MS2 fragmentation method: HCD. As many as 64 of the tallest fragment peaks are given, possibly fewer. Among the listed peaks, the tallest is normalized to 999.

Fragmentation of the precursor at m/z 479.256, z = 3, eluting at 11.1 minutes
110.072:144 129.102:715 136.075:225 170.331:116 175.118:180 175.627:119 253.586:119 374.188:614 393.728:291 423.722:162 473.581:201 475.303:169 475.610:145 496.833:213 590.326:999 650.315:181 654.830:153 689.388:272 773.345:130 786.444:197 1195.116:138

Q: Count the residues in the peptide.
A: Its length is 12 residues.

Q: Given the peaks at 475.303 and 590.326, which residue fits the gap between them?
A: The residue matching the gap of 115.023 is aspartate (D), residue mass 115.027.

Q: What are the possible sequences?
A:
1. KKDDYPVDTAKR, 0.99

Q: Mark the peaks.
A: 175.118 [y1]; 475.303 [y4]; 590.326 [y5]; 689.388 [y6]; 786.444 [y7]; 393.728 [y7++]; 129.102 [b2++]; 650.315 [b5]; 374.188 [b6++]; 423.722 [b7++]; 473.581 [precursor-NH3+++]; 136.075 [Imm-Y]

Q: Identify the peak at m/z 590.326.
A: The ion y5 gives the peak at m/z 590.326; it corresponds to the last 5 residues (DTAKR), charge 1+.

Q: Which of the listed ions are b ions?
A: b2, b5, b6 and b7.